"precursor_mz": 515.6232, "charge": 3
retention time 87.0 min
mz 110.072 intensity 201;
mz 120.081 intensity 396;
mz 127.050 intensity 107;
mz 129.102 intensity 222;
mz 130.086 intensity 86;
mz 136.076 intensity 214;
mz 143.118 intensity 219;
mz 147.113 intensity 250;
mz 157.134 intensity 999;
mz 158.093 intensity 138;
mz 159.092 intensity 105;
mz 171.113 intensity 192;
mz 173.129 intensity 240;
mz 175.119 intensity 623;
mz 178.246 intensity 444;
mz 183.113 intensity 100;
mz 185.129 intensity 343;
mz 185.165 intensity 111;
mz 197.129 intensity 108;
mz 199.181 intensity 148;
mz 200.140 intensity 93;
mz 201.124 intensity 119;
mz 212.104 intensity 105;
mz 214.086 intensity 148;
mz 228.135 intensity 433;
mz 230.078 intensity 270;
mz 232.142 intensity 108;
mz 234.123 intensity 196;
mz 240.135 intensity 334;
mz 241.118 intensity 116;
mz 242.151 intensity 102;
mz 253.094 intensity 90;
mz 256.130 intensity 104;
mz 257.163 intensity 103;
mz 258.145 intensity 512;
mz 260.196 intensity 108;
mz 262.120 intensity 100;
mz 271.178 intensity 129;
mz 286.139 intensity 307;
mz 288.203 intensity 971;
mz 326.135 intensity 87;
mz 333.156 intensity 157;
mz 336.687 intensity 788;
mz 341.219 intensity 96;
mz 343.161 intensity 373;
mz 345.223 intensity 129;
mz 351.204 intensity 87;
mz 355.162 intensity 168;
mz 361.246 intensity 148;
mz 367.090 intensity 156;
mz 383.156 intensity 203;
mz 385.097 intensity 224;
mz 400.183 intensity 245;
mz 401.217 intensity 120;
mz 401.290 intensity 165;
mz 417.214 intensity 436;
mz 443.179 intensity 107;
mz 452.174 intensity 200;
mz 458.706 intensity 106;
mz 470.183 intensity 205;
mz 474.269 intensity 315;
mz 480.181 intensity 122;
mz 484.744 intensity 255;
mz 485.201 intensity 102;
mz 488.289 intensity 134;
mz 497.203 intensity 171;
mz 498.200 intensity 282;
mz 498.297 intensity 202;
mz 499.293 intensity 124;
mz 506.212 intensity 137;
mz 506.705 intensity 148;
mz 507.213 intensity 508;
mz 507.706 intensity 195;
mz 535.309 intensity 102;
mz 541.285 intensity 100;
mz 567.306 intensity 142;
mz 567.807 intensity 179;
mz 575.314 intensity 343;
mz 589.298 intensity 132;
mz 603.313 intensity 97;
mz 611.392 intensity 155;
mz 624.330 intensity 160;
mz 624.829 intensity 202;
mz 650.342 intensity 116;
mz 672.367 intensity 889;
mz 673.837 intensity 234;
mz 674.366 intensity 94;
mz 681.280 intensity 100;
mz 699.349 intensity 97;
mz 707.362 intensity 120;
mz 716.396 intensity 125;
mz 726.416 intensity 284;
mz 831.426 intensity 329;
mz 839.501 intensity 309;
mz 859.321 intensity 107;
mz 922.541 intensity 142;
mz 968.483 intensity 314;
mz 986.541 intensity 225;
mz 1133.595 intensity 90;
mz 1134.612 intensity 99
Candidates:
1. ALINFM(ox)LDLHTIK | 99%
Mods: oxidation on M6 | Mass error: +2.9 ppm | Matched intensity: 28% | Backbone bonds with an ion: 11 of 12 | Measured neutral mass: 1543.848 Da
Peak annotations: 147.113 -> y1; 260.196 -> y2; 361.246 -> y3; 498.297 -> y4; 611.392 -> y5; 726.416 -> y6; 839.501 -> y7; 986.541 -> y8; 1133.595 -> y9; 567.306 -> y9(2+); 624.330 -> y10(2+); 185.129 -> b2; 129.102 -> y1-H2O; 130.086 -> y1-NH3; 922.541 -> y8-CH4SO; 535.309 -> y9-CH4SO(2+); 672.367 -> y11-NH3(2+); 157.134 -> a2; 341.219 -> internal LIN; 488.289 -> internal LINF; 110.072 -> immonium H; 120.081 -> immonium F; 567.807 -> y9(2+) isotope; 624.829 -> y10(2+) isotope
Probable second peptide in the scan: MNAFIHDLEADIR, 3+, precursor 515.59. Ions: 175.119 -> y1; 288.203 -> y2; 474.269 -> y4; 603.313 -> y5; 716.396 -> y6; 831.426 -> y7; 968.483 -> y8

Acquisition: Sample source (organism): Moorella thermoacetica ATCC 39073. Peptides were produced with trypsin as the protease. Note that the data were acquired on Orbitrap Fusion Lumos with HCD fragmentation.